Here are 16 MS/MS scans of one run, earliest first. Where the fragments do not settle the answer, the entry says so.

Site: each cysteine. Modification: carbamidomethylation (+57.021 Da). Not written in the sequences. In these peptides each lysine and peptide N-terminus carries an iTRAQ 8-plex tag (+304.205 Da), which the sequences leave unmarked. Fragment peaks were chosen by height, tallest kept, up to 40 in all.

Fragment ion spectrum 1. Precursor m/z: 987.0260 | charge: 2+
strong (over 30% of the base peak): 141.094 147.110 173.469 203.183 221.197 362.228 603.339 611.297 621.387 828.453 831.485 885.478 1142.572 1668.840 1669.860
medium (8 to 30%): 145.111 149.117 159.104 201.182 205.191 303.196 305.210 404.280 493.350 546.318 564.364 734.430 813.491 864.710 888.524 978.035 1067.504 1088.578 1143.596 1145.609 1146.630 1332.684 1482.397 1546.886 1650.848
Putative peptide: GPSGPQGP[Oxidation]SGPP[Oxidation]GP[Oxidation]K
Probability correct: 70%
Also possible: another sequence or form (30%)
Assigned peaks: {"y2 +P[Oxidation]K": 564.364, "y3 +G": 621.387, "y4 +P[Oxidation]": 734.430, "y5 +P": 831.485, "y8 +P[Oxidation]SG": 1088.578, "y9 +G": 1145.609, "b1 +G": 362.228, "b3 +PS": 546.318, "b4 +G": 603.339, "b6 +PQ": 828.453, "b7 +G": 885.478, "b10 +P[Oxidation]SG": 1142.572, "parent-H2O++": 978.035, "cleaved tag": 305.210}

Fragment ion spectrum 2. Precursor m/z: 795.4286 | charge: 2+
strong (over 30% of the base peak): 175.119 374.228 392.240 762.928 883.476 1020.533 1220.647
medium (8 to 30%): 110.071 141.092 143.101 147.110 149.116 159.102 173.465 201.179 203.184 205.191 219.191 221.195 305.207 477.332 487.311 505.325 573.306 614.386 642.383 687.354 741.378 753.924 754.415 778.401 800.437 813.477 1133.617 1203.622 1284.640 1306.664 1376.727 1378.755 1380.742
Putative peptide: SLHM[Oxidation]LNAQAQR with an M+1 precursor
Probability correct: 99%
Mods: oxidation on M4
Calculated mass: 1587.8458 Da
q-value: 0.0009
Assigned peaks: {"y1 +R": 175.119, "y5": 573.306, "y6 +N": 687.354, "y7 +L": 800.437, "b1 +S": 392.240, "b2 +L": 505.325, "b3 +H": 642.383, "y9-CH4SO": 1020.533, "y10-CH4SO": 1133.617, "b2-H2O": 487.311, "a2": 477.332, "a3": 614.386, "parent-CH4SO++": 762.928, "immonium H": 110.071}

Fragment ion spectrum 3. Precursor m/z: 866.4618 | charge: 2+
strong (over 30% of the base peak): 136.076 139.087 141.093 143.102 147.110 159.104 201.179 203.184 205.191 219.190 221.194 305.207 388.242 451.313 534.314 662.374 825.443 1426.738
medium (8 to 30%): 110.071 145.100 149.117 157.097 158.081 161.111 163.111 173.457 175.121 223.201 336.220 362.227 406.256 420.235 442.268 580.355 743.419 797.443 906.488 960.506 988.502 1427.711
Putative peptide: TQQYYYEK with an M+1 precursor
Probability correct: 99%
Mods: only the fixed ones
Calculated mass: 1729.9137 Da
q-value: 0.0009
Assigned peaks: {"y1 +K": 451.313, "y2 +E": 580.355, "y3 +Y": 743.419, "y4 +Y": 906.488, "b1 +T": 406.256, "b2 +Q": 534.314, "b3 +Q": 662.374, "b4 +Y": 825.443, "b5 +Y": 988.502, "a4": 797.443, "a5": 960.506, "immonium Y": 136.076}

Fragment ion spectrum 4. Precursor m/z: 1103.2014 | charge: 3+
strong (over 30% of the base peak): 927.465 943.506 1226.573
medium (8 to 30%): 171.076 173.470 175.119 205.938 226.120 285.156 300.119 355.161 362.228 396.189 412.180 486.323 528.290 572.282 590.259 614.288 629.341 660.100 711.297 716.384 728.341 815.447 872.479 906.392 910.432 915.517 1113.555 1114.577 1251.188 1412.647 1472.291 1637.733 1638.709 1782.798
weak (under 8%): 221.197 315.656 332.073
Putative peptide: GP[Oxidation]P[Oxidation]GAVGAP[Oxidation]GPQGFQGPAGEP[Oxidation]GEP[Oxidation]GQTGPAGAR
Probability correct: 35%
Also possible: another sequence or form (65%)
Assigned peaks: {"y1 +R": 175.119, "y6": 528.290, "y7 +T": 629.341, "y10 +P[Oxidation]GQ": 927.465, "y13 +P[Oxidation]GE": 1226.573, "y15 +GE": 1412.647, "y18 +GPA": 1637.733, "b1 +G": 362.228, "b5": 716.384, "b6 +V": 815.447, "b7 +G": 872.479, "b8 +A": 943.506, "y10-NH3": 910.432, "a8": 915.517, "int P[Oxidation]G": 171.076, "int PQ": 226.120, "int GAVG": 285.156, "int GEP[Oxidation]": 300.119, "int P[Oxidation]P[Oxidation]GA": 355.161, "int P[Oxidation]GPQ": 396.189}

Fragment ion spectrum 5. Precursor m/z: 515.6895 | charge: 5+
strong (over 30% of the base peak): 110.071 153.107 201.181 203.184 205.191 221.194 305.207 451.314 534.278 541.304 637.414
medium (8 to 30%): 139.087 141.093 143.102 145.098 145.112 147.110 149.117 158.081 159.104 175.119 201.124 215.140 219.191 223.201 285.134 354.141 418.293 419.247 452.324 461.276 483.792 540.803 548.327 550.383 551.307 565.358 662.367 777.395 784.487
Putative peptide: NDKDIELSEHFSVK with an M+1 precursor
Probability correct: 99%
Mods: only the fixed ones
Calculated mass: 2572.4265 Da
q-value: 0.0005
Assigned peaks: {"y1 +K": 451.314, "y2 +V": 550.383, "y3 +S": 637.414, "y4 +F": 784.487, "y5++ +H": 461.276, "b1 +N": 419.247, "b2 +D": 534.278, "b3++ +K": 483.792, "b4++ +D": 541.304, "b6++ +IE": 662.367, "int SEH": 354.141, "immonium H": 110.071}

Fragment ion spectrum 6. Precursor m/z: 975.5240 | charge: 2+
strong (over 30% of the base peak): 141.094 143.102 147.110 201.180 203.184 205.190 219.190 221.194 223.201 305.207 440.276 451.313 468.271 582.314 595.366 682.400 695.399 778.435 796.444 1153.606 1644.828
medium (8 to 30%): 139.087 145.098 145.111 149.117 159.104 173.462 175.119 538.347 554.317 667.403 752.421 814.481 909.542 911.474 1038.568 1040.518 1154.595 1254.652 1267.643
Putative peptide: YNLTLENN[Deamidated]SGSK with an M+1 precursor
Probability correct: 90%
Mods: deamidation on N8
Calculated mass: 1948.0363 Da
Assigned peaks: {"y1 +K": 451.313, "y2 +S": 538.347, "y3 +G": 595.366, "y4 +S": 682.400, "y6 +NN[Deamidated]": 911.474, "y7 +E": 1040.518, "y8 +L": 1153.606, "y9 +T": 1254.652, "b1 +Y": 468.271, "b2 +N": 582.314, "b3 +L": 695.399, "b4 +T": 796.444, "b5 +L": 909.542, "b6 +E": 1038.568, "b8 +NN[Deamidated]": 1267.643, "b4-H2O": 778.435, "a1": 440.276, "a2": 554.317, "a3": 667.403}

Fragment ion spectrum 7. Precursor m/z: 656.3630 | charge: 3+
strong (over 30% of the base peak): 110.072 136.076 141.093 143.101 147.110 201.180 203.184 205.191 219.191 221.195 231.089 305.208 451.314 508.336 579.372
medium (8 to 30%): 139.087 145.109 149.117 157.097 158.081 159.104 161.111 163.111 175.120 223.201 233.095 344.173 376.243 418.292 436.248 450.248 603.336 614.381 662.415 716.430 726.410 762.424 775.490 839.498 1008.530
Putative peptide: no reliable match

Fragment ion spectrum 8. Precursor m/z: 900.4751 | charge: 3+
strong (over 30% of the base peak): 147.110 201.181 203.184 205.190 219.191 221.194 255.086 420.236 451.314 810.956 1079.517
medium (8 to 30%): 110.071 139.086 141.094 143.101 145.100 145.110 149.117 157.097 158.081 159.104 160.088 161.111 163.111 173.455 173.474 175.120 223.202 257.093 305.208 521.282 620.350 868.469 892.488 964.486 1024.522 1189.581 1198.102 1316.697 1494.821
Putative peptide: DTVTQDN[Deamidated]GIRPSSLEQMAK
Probability correct: 75%
Also possible: another sequence or form (25%)
Assigned peaks: {"y1 +K": 451.314, "y12++": 810.956, "y13++ +N[Deamidated]": 868.469, "b1 +D": 420.236, "b2 +T": 521.282, "b3 +V": 620.350, "b6 +TQD": 964.486, "b7 +N[Deamidated]": 1079.517, "y5-H2O": 892.488}

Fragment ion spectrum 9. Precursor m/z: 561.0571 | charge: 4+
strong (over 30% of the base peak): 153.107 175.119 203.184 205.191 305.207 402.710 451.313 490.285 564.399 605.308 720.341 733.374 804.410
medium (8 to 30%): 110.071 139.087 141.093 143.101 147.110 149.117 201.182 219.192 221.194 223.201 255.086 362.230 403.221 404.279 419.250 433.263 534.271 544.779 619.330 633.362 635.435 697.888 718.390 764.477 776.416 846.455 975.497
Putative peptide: GQDDLKEQLAMVER with an M+1 precursor
Probability correct: 99%
Mods: only the fixed ones
Calculated mass: 2239.2092 Da
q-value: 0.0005
Assigned peaks: {"y1 +R": 175.119, "y4 +MVE": 534.271, "y6 +LA": 718.390, "y7 +Q": 846.455, "y8 +E": 975.497, "b1 +G": 362.230, "b2 +Q": 490.285, "b3 +D": 605.308, "b4 +D": 720.341, "b6++ +LK": 633.362, "b7++ +E": 697.888}

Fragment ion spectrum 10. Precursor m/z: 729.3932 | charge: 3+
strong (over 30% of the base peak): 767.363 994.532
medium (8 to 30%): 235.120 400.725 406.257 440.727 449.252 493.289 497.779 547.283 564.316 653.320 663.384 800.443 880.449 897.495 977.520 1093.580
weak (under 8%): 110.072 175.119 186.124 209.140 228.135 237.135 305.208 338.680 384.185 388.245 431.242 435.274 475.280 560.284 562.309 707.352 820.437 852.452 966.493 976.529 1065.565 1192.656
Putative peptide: TSCNLNVVPPHVEFLR
Probability correct: 99%
Mods: only the fixed ones
Calculated mass: 2185.1621 Da
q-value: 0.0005
Assigned peaks: {"y1 +R": 175.119, "y3 +FL": 435.274, "y4 +E": 564.316, "y5 +V": 663.384, "y6 +H": 800.443, "y6++": 400.725, "y7 +P": 897.495, "y7++": 449.252, "y8++ +P": 497.779, "b1 +T": 406.257, "b2 +S": 493.289, "b3 +C": 653.320, "b4 +N": 767.363, "b5 +L": 880.449, "b7 +NV": 1093.580, "y4-NH3": 547.283, "y8-H2O": 976.529, "y8-NH3": 977.520, "b2-H2O": 475.280, "a5": 852.452, "a7": 1065.565, "int HV-CO": 209.140, "int NL": 228.135, "int PH": 235.120, "int HV": 237.135, "int VPPH": 431.242, "int PPHVE": 560.284, "int PPHVEF": 707.352, "immonium H": 110.072}

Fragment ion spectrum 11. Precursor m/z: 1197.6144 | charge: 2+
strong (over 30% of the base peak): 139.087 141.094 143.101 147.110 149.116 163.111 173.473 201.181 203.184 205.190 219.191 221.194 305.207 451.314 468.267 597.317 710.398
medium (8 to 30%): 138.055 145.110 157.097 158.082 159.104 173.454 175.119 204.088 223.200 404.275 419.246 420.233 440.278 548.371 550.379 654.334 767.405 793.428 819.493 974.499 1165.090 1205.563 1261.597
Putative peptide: YEITYDDGVATM[Oxidation]YVK with an M+2 precursor
Probability correct: 99%
Mods: oxidation on M12
Calculated mass: 2391.2129 Da
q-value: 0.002
Assigned peaks: {"y1 +K": 451.314, "y2 +V": 550.379, "b1 +Y": 468.267, "b2 +E": 597.317, "b3 +I": 710.398, "b5 +TY": 974.499, "b8 +DDG": 1261.597, "b4-H2O": 793.428, "a1": 440.278, "cleaved tag": 305.207}

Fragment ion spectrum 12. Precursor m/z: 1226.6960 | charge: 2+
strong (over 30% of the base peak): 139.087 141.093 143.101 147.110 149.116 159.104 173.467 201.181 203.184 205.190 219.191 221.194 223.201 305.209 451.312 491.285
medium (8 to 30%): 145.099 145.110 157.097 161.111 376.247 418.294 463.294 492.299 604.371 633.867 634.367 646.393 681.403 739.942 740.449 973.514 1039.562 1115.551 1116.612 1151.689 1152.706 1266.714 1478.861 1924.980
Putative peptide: WLKDDVLYETEK with an M+1 precursor
Probability correct: 99%
Mods: only the fixed ones
Calculated mass: 2450.3825 Da
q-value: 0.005
Assigned peaks: {"y1 +K": 451.312, "y3 +TE": 681.403, "y5 +YE": 973.514, "b1 +W": 491.285, "b2 +L": 604.371, "b4 +KD": 1151.689, "b5 +D": 1266.714, "b7 +VL": 1478.861, "b7++": 739.942, "a1": 463.294, "cleaved tag": 305.209, "b7++ 13C": 740.449}

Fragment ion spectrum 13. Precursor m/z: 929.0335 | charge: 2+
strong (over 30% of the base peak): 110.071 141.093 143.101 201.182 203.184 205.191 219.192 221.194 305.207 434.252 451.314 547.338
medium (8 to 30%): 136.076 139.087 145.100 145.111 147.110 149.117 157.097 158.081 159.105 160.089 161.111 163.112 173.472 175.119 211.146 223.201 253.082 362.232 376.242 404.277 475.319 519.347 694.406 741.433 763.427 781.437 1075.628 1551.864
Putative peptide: EIFSPLEEGVK with an M+1 precursor
Probability correct: 99%
Mods: only the fixed ones
Calculated mass: 1855.0552 Da
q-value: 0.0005
Organism: Sus scrofa
Assigned peaks: {"y1 +K": 451.314, "y7": 1075.628, "b1 +E": 434.252, "b2 +I": 547.338, "b3 +F": 694.406, "b4 +S": 781.437, "b4-H2O": 763.427, "a2": 519.347}

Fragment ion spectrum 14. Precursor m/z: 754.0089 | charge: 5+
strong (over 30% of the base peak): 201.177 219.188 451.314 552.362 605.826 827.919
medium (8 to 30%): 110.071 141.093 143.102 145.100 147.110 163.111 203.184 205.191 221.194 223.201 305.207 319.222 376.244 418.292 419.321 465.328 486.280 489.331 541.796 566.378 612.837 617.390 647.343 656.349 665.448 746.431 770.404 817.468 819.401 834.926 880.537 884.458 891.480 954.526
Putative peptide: ALQEAHQQTLDDLQAEEDKVNTLNK with an M+2 precursor
Probability correct: 80%
Also possible: ALQEAHQQTLDDLQAEEDKVNTLN[Deamidated]K with an M+1 precursor (15%)
Organism: Sus scrofa
Assigned peaks (best match): {"y1 +K": 451.314, "b1 +A": 376.244, "b2 +L": 489.331, "b3 +Q": 617.390, "b4 +E": 746.431, "b5 +A": 817.468, "b6 +H": 954.526, "b7++ +Q": 541.796, "b8++ +Q": 605.826, "b9++ +T": 656.349, "b11++ +LD": 770.404, "b12++ +D": 827.919, "b13++ +L": 884.458, "b9-H2O++": 647.343, "b12-NH3++": 819.401, "immonium H": 110.071}

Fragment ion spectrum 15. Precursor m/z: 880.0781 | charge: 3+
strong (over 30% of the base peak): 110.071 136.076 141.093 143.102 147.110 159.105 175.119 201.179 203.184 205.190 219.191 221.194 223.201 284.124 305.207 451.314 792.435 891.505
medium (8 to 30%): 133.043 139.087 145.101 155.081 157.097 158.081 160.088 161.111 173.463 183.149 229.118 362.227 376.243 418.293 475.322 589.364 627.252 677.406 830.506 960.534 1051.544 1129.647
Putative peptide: TSLADVCFVEEQNNVYCER with an M+1 precursor
Probability correct: 80%
Also possible: another sequence or form (20%)
Assigned peaks: {"y1 +R": 175.119, "y4 +YCE": 627.252, "b4": 677.406, "b5 +D": 792.435, "b6 +V": 891.505, "b7 +C": 1051.544, "immonium C(cam)": 133.043, "immonium Y": 136.076}

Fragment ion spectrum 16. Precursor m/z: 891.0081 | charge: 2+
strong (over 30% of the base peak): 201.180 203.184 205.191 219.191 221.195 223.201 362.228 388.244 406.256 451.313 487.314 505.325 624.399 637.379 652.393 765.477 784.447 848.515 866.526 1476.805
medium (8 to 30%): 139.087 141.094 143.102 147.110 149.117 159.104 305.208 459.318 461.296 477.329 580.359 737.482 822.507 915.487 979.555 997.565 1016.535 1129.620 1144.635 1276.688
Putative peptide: TVFLTMFGEK
Probability correct: 99%
Mods: only the fixed ones
Calculated mass: 1780.0055 Da
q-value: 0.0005
Assigned peaks: {"y1 +K": 451.313, "y2 +E": 580.359, "y3 +G": 637.379, "y4 +F": 784.447, "y5 +M": 915.487, "y6 +T": 1016.535, "y7 +L": 1129.620, "y8 +F": 1276.688, "b1 +T": 406.256, "b2 +V": 505.325, "b3 +F": 652.393, "b4 +L": 765.477, "b5 +T": 866.526, "b6 +M": 997.565, "b7 +F": 1144.635, "b2-H2O": 487.314, "b5-H2O": 848.515, "b6-H2O": 979.555, "a2": 477.329, "a3": 624.399, "a4": 737.482}

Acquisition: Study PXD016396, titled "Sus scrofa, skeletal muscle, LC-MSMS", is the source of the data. Species of origin: Sus scrofa domesticus. Recorded for this sample: run type: fraction series; strain: Duroc x Landrace x Large White crossbred; material: longissimus dorsi skeletal muscle; multiplexed diets: control (1.31% lysine), lysine deficiency (0.83% lysine), lysine rescue, pooled reference; fraction: 10. Protein digestion was performed with trypsin. Instrument used: Orbitrap Fusion. Fragmentation used: HCD.